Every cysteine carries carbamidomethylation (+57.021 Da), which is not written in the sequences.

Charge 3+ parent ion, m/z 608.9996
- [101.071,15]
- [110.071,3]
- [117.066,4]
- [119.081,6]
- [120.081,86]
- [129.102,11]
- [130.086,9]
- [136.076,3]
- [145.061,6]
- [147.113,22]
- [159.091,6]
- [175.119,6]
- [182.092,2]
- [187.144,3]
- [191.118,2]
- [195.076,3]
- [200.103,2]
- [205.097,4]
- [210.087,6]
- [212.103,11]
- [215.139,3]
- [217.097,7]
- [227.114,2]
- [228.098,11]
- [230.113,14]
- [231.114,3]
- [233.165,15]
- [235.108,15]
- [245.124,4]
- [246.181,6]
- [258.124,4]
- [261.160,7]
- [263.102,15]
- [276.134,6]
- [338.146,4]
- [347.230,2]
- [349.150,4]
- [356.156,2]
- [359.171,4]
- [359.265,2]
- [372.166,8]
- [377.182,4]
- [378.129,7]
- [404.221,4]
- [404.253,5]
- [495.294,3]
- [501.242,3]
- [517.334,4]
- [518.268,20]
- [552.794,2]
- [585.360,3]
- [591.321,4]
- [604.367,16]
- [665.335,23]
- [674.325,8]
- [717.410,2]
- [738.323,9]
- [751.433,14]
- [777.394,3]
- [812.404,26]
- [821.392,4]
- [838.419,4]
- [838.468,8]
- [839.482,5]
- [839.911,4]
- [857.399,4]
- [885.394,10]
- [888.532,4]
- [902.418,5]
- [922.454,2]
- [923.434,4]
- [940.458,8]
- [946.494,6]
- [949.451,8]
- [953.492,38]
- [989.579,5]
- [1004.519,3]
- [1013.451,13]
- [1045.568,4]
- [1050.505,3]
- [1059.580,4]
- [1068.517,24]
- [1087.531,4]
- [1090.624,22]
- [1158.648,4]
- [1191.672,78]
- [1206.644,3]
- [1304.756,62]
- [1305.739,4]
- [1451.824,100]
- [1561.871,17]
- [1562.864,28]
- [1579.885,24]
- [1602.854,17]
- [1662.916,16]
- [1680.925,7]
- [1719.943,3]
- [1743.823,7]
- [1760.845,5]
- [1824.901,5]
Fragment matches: y1 +K 147.113 | y2 +V 246.181 | y3 +L 359.265 | y5 +PE 585.360 | y7 +FR 888.532 | y8 +T 989.579 | y8^2 495.294 | y9 +T 1090.624 | y10 +T 1191.672 | y11 +I 1304.756 | y12 +F 1451.824 | y13 +Q 1579.885 | y14 +T 1680.925 | b2 +GS 145.061 | y1-H2O 129.102 | y1-NH3 130.086 | y12-H2O^2 717.410 | y13-H2O 1561.871 | y13-NH3 1562.864 | y14-H2O 1662.916 | b3-H2O 228.098 | b4-H2O 356.156 | a2 117.066 | internal IT-CO 187.144 | internal TQ-H2O 212.103 | internal IT 215.139 | internal TQ 230.113 | internal FI-CO 233.165 | internal FI 261.160 | internal QF 276.134 | internal TQF-H2O 359.171 | internal TQF 377.182 | imm(Q) 101.071 | imm(F) 120.081
Putative peptide: GSTQFITTTFRPELVK
Reliability: 0.99
Lower-ranked matches: none in contention
Modified residues: none
Calculated mass: 1823.9781 Da
Intensity explained: 57%
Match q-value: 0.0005
Measured neutral mass: 1823.977 Da
Residues the ladder does not order: G1-S2, F10-R11, P12-E13

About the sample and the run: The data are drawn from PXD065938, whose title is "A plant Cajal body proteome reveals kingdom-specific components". The sample was sourced from Nicotiana benthamiana. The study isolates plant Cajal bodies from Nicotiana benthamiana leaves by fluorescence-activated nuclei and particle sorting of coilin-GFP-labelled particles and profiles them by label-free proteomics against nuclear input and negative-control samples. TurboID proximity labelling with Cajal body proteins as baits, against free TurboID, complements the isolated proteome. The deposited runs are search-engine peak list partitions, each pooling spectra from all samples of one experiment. Experimental condition: material: leaf nuclear fractions and isolated Cajal bodies; extract: fluorescence-activated sorted nuclei and particles, crosslink reversed; method: label-free, Orbitrap Exploris 480, top20 HCD; pooled peak list. The protease here was trypsin. Processing: isotope clusters collapsed and converted to charge 1; other peaks left as measured.